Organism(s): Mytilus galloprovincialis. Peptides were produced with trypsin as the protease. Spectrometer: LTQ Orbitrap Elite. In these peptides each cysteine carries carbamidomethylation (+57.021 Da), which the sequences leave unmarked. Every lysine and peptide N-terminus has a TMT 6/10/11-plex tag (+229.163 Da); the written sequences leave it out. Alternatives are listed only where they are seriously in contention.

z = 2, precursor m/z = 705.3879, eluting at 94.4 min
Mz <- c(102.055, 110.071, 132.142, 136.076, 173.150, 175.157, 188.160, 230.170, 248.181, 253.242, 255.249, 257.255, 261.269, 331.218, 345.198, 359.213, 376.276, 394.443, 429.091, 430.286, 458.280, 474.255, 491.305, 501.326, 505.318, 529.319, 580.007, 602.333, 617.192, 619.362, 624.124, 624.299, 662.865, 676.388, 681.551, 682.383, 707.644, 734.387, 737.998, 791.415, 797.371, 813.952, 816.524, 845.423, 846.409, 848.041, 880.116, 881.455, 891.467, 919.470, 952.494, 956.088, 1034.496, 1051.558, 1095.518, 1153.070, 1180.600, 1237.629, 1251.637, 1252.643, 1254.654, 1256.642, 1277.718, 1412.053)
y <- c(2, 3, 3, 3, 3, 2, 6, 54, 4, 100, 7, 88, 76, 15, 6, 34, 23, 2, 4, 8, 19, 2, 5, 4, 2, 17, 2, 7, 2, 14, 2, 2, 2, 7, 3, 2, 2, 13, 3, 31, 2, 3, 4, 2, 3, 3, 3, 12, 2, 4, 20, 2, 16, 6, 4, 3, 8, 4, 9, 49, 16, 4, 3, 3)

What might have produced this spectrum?
  EVAFDQDK 99%

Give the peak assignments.
102.055 is immonium E, 230.170 is tag ion, 331.218 is a1, 359.213 is b1, 376.276 is y1, 430.286 is a2, 458.280 is b2, 491.305 is y2, 501.326 is a3, 529.319 is b3, 602.333 is y3-NH3, 619.362 is y3, 676.388 is b4, 734.387 is y4, 791.415 is b5, 881.455 is y5, 919.470 is b6, 952.494 is y6, 1034.496 is b7, 1051.558 is y7

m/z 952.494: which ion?
m/z 952.494 is due to y6, that is, the last 6 residues (AFDQDK), charge 1+.

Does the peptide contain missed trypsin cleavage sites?
Zero.

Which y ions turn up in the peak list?
y1, y2, y3, y4, y5, y6 and y7.

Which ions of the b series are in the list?
b1, b2, b3, b4, b5, b6 and b7.